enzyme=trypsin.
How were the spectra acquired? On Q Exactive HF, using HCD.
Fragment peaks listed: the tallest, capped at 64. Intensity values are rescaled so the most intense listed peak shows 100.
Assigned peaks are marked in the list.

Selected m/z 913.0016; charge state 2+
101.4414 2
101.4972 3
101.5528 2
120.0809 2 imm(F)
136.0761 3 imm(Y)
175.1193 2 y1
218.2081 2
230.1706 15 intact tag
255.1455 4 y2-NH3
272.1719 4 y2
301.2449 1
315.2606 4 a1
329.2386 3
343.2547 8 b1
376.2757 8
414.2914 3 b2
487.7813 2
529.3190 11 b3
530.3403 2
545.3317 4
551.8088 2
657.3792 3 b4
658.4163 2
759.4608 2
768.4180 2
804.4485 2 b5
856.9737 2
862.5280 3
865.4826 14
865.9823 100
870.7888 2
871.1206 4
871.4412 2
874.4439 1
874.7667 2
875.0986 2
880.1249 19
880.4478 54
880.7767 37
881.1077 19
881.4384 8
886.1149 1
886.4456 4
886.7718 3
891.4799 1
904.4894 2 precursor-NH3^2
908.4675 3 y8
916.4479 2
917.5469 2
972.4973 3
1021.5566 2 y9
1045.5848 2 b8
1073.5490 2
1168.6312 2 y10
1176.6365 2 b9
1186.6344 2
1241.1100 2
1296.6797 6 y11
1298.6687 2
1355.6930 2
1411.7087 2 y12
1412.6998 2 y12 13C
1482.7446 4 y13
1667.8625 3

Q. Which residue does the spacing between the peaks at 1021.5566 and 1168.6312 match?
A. With a residue mass of 147.0684, phenylalanine (F) matches the gap of 147.0746.

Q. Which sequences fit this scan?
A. [+229.1629]-IADQFLGAMYTLPR
Confidence in the match: 99%

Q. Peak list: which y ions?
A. y1, y2, y8, y9, y10, y11, y12 and y13.

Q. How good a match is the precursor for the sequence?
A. The theoretical value, m/z 912.9976, yields a relative error of +4.4 ppm.